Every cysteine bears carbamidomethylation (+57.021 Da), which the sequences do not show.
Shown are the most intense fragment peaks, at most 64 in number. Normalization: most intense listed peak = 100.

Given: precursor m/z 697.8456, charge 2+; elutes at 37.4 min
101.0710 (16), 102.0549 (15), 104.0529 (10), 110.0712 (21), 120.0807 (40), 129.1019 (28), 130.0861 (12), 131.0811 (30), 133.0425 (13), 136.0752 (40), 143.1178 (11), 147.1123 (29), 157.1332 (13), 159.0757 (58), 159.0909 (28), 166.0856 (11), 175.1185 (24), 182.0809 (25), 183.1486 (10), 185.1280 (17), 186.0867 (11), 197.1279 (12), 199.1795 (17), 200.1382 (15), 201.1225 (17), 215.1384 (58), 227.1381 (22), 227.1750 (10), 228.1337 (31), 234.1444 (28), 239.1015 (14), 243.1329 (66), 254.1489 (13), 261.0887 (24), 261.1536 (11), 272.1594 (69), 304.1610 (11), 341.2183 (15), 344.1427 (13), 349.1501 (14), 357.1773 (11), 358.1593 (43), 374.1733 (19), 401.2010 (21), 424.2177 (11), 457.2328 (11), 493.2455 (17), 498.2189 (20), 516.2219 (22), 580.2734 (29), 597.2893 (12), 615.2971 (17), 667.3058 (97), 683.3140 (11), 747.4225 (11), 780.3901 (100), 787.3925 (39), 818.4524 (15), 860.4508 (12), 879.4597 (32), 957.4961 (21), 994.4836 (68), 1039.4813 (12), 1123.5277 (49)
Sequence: SALEDVISSCVSK [almost certain, 99%]
Theoretical neutral mass: 1393.6759 Da
Error: +0.5 ppm
Explained intensity: 61%
Order not shown by the fragments: S1-A2, C10-V11
Peak labels: immonium E = 102.0549, y1-H2O = 129.1019, y1-NH3 = 130.0861, a2 = 131.0811, immonium C(cam) = 133.0425, y1 = 147.1123, internal AL-CO = 157.1332, b2 = 159.0757, internal AL = 185.1280, internal IS = 201.1225, internal LE-CO = 215.1384, y2 = 234.1444, internal LE = 243.1329, b3-H2O = 254.1489, b3 = 272.1594, internal EDV = 344.1427, internal LED = 358.1593, b4 = 401.2010, y4 = 493.2455, b5-H2O = 498.2189, y5 = 580.2734, b6-H2O = 597.2893, b6 = 615.2971, y6 = 667.3058, y7 = 780.3901, y8 = 879.4597, y9 = 994.4836, y10 = 1123.5277

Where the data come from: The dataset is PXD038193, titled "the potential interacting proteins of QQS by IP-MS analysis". Species sampled: Arabidopsis thaliana. Sample details: material: anthers; time: flower stage 12-15; genotype: wild type; extract: anti-FLAG immunoprecipitation. Cleaved with trypsin. Instrument: LTQ; fragmentation: HCD.